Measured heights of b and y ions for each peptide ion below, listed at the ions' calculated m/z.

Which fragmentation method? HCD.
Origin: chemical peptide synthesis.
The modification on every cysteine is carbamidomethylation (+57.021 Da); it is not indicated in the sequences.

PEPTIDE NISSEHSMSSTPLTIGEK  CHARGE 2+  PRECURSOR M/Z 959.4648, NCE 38
147.113=46 = y(1)
228.134=46 = b(2)
276.155=11 = y(2)
315.166=16 = b(3)
333.177=100 = y(3)
446.261=55 = y(4)
547.309=52 = y(5)
668.300=33 = b(6)
755.332=14 = b(7)
757.445=76 = y(7)
1161.484=11 = b(11)

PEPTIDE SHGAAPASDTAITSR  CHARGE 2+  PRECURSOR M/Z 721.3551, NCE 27
175.119=4 = y(1)
225.098=61 = b(2)
282.120=13 = b(3)
353.157=24 = b(4)
424.194=58 = b(5)
592.284=3 = b(7)
648.367=9 = y(6)
677.839=15 = y(14)++
850.427=7 = y(8)
1018.516=100 = y(10)
1089.553=23 = y(11)
1160.591=12 = y(12)
1217.612=66 = y(13)

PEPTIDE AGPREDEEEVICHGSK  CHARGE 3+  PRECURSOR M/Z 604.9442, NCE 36
129.066=6 = b(2)
147.113=19 = y(1)
226.119=13 = b(3)
234.145=5 = y(2)
291.166=6 = y(3)
351.174=5 = y(6)++
428.225=20 = y(4)
507.212=4 = b(9)++
511.262=6 = b(5)
588.256=42 = y(5)
626.289=21 = b(6)
701.340=100 = y(6)
755.332=31 = b(7)
800.408=25 = y(7)
884.374=33 = b(8)
929.451=8 = y(8)
1013.417=48 = b(9)
1112.485=13 = b(10)

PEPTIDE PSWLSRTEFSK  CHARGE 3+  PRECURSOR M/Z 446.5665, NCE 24
147.113=8 = y(1)
185.092=10 = b(2)
234.145=3 = y(2)
364.198=1 = b(6)++
371.171=1 = b(3)
381.213=4 = y(3)
427.722=5 = y(7)++
479.243=2 = b(8)++
484.255=10 = b(4)
484.264=10 = y(8)++
552.777=3 = b(9)++
577.304=49 = y(9)++
596.293=4 = b(10)++
611.304=1 = y(5)
620.820=100 = y(10)++
854.437=3 = y(7)
957.479=1 = b(8)
967.521=3 = y(8)

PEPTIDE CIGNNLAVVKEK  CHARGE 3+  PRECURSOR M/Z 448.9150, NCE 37
147.113=35 = y(1)
252.163=2 = y(4)++
274.122=62 = b(2)
276.155=69 = y(2)
301.697=7 = y(5)++
331.143=27 = b(3)
337.216=2 = y(6)++
404.250=100 = y(3)
445.186=35 = b(4)
503.319=84 = y(4)
559.229=95 = b(5)
602.387=71 = y(5)
672.313=6 = b(6)
673.424=83 = y(6)
743.350=2 = b(7)
786.508=7 = y(7)
900.551=4 = y(8)
1071.616=1 = y(10)

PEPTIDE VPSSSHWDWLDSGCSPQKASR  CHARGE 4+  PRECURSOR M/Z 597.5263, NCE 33
175.119=7 = y(1)
197.128=11 = b(2)
262.151=8 = y(2)
284.160=1 = b(3)
298.145=1 = b(6)++
333.188=17 = y(3)
343.701=22 = y(6)++
359.842=1 = y(10)+++
387.217=10 = y(7)++
435.879=1 = y(12)+++
448.698=4 = b(8)++
458.225=1 = b(5)
461.283=13 = y(4)
467.232=9 = y(8)++
495.743=20 = y(9)++
539.259=63 = y(10)++
541.738=3 = b(9)++
589.342=7 = y(5)
595.283=4 = b(6)
596.772=100 = y(11)++
598.280=7 = b(10)++
643.960=10 = y(16)+++
653.314=39 = y(12)++
655.794=2 = b(11)++
672.971=4 = y(17)+++
686.394=47 = y(6)
701.982=9 = y(18)+++
730.992=41 = y(19)+++
746.354=23 = y(13)++
763.343=37 = y(20)+++
773.426=21 = y(7)
781.363=1 = b(7)
803.868=21 = y(14)++
896.390=5 = b(8)
896.907=14 = y(15)++
933.457=6 = y(8)
965.437=3 = y(16)++
990.479=7 = y(9)
1008.953=1 = y(17)++
1052.469=1 = y(18)++
1077.511=7 = y(10)
1082.469=3 = b(9)
1095.985=1 = y(19)++
1192.537=10 = y(11)
1195.553=1 = b(10)
1305.622=3 = y(12)
1491.701=1 = y(13)

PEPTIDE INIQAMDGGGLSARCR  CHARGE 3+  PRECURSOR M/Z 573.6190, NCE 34
175.119=39 = y(1)
228.134=61 = b(2)
335.150=4 = y(2)
341.218=14 = b(3)
467.238=100 = y(9)++
524.751=12 = y(10)++
590.271=40 = y(11)++
625.790=89 = y(12)++
671.354=18 = b(6)
689.819=77 = y(13)++
746.361=64 = y(14)++
803.383=28 = y(15)++
819.425=4 = y(7)
933.468=5 = y(9)

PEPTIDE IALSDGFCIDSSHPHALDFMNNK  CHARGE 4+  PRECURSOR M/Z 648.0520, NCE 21
185.128=55 = b(2)
261.156=6 = y(2)
298.213=8 = b(3)
385.245=7 = b(4)
506.239=4 = y(4)
593.787=5 = y(10)++
629.282=6 = y(16)+++
697.312=12 = y(18)+++
735.654=19 = y(19)+++
749.349=11 = y(13)++
764.665=43 = y(20)+++
802.360=100 = y(21)+++
806.862=21 = y(14)++
826.039=37 = y(22)+++
863.404=16 = y(15)++
864.392=13 = b(8)
943.420=12 = y(16)++

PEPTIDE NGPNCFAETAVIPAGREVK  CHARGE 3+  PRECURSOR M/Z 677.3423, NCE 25
147.113=6 = y(1)
172.072=5 = b(2)
246.181=6 = y(2)
269.124=3 = b(3)
378.722=34 = y(7)++
383.167=6 = b(4)
435.264=11 = y(8)++
484.798=3 = y(9)++
520.317=2 = y(10)++
570.840=3 = y(11)++
588.346=3 = y(5)
635.362=7 = y(12)++
670.880=32 = y(13)++
744.414=30 = y(14)++
756.436=100 = y(7)
824.430=27 = y(15)++
869.520=14 = y(8)
881.451=10 = y(16)++
890.346=3 = b(8)
892.923=2 = b(17)++
929.978=13 = y(17)++
968.589=5 = y(9)
1039.626=3 = y(10)
1062.431=8 = b(10)
1161.499=9 = b(11)
1274.583=2 = b(12)

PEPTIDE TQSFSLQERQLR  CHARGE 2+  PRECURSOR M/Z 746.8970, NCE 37
175.119=77 = y(1)
230.114=100 = b(2)
288.203=12 = y(2)
317.146=38 = b(3)
415.236=4 = y(6)++
416.262=25 = y(3)
464.214=2 = b(4)
471.778=8 = y(7)++
515.294=8 = y(8)++
551.246=4 = b(5)
572.363=20 = y(4)
588.828=11 = y(9)++
632.344=19 = y(10)++
664.330=1 = b(6)
696.373=15 = y(11)++
701.405=5 = y(5)
829.464=4 = y(6)
921.431=1 = b(8)
942.548=2 = y(7)
1029.580=7 = y(8)
1077.532=9 = b(9)
1176.648=5 = y(9)
1205.591=9 = b(10)
1263.680=10 = y(10)
1318.675=11 = b(11)

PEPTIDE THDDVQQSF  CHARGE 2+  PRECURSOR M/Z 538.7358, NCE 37
166.086=96 = y(1)
239.114=67 = b(2)
253.118=44 = y(2)
348.651=8 = b(6)++
354.141=19 = b(3)
469.168=92 = b(4)
568.236=100 = b(5)
696.295=56 = b(6)
723.331=3 = y(6)
824.353=8 = b(7)

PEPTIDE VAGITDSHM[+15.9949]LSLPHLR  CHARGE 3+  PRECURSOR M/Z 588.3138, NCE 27
171.113=31 = b(2)
175.119=3 = y(1)
228.134=14 = b(3)
261.661=4 = y(4)++
288.203=1 = y(2)
318.203=1 = y(5)++
341.218=4 = b(4)
425.262=1 = y(3)
442.266=1 = b(5)
464.713=1 = b(9)++
491.779=1 = y(8)++
521.255=1 = b(10)++
522.315=23 = y(4)
557.293=1 = b(6)
560.308=3 = y(9)++
564.771=1 = b(11)++
603.824=10 = y(10)++
635.399=4 = y(5)
661.338=7 = y(11)++
711.862=53 = y(12)++
722.431=6 = y(6)
768.404=6 = y(13)++
796.914=100 = y(14)++
832.433=47 = y(15)++
835.515=5 = y(7)
928.419=1 = b(9)
982.550=3 = y(8)
1119.609=1 = y(9)
1128.535=1 = b(11)
1206.641=1 = y(10)
1241.620=1 = b(12)

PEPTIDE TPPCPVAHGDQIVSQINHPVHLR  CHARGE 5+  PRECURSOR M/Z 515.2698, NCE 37
175.119=19 = y(1)
199.108=25 = b(2)
288.203=10 = y(2)
296.160=4 = b(3)
311.195=6 = y(5)++
379.725=10 = y(6)++
425.262=16 = y(3)
436.746=8 = y(7)++
456.191=4 = b(4)
493.288=10 = y(8)++
516.732=17 = b(10)++
524.330=7 = y(4)
557.317=6 = y(9)++
580.761=32 = b(11)++
600.833=46 = y(10)++
617.331=2 = y(16)+++
621.383=100 = y(5)
637.303=4 = b(12)++
650.368=8 = y(11)++
758.442=21 = y(6)
872.485=23 = y(7)
985.569=11 = y(8)